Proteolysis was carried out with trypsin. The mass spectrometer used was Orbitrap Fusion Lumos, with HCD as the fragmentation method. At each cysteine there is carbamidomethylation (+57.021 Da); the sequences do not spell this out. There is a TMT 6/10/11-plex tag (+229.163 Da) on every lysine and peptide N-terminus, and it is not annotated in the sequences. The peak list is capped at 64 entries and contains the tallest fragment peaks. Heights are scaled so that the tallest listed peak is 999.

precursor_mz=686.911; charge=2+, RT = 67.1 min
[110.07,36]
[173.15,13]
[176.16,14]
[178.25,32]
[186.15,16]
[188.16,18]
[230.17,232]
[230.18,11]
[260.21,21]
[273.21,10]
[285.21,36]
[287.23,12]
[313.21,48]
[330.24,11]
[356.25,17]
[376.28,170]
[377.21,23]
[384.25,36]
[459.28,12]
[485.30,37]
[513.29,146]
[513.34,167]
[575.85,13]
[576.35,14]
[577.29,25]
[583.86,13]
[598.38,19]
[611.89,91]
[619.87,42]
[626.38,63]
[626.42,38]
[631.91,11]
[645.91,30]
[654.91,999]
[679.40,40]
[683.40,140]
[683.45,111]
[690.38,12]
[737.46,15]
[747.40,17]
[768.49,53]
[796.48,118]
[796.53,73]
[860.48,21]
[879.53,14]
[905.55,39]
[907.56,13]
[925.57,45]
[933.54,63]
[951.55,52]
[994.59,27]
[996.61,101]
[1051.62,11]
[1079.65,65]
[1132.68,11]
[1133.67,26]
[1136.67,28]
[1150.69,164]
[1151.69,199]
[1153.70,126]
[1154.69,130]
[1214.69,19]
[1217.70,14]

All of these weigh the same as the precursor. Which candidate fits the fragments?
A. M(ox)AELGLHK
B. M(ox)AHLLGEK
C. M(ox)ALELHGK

Answer: A
Ion matches (b and y): 12 for A, 4 for B and 6 for C.

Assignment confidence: 99%
Identified fragments: precursor-CH4SO(2+) = 654.91 | intact tag = 230.17 | y1 = 376.28 | y2 = 513.34 | b3-CH4SO = 513.29 | b5-CH4SO = 683.40 | b6-CH4SO = 796.48 | y4 = 683.45 | y7 = 996.61 | y5 = 796.53 | b4-CH4SO = 626.38 | b7-CH4SO = 933.54 | y6 = 925.57 | y3 = 626.42 | H immonium = 110.07 | b2-CH4SO = 384.25 | b3 = 577.29 | b1 = 377.21 | b6 = 860.48 | b5 = 747.40 | y6-H2O = 907.56 | b4 = 690.38